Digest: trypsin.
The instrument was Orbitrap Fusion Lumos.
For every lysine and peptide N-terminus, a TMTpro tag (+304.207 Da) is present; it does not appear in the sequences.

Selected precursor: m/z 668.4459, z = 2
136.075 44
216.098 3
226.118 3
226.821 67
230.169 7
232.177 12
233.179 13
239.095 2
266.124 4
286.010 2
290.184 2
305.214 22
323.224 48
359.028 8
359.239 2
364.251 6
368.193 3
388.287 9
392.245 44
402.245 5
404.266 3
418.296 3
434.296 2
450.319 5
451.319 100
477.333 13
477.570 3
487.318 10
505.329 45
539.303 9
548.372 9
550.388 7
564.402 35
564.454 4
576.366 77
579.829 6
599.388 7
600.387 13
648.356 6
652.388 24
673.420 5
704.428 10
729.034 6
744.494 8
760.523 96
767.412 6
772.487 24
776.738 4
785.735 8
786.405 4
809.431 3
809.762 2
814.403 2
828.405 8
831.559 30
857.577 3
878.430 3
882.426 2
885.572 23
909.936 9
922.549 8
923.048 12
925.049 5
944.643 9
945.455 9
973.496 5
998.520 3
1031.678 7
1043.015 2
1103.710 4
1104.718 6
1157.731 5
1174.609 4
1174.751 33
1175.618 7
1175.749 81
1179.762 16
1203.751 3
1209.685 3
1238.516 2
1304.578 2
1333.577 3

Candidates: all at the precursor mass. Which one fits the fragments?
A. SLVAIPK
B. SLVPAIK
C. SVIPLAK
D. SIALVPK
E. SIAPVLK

It's E: SIAPVLK. Match counts for b and y ions: 7 for A, 8 for B, 4 for C, 9 for D and 11 for E.

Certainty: good
Peak annotations: 451.319: y1+ +K, 564.402: y2+ +L, 760.523: y4+ +PV, 831.559: y5+ +A, 944.643: y6+ +I, 392.245: b1+ +S, 505.329: b2+ +I, 576.366: b3+ +A, 673.420: b4+ +P, 772.487: b5+ +V, 885.572: b6+ +L, 434.296: y1-NH3+, 487.318: b2-H2O+, 364.251: a1+, 477.333: a2+, 548.372: a3+, 744.494: a5+, 857.577: a6+, 305.214: cleaved tag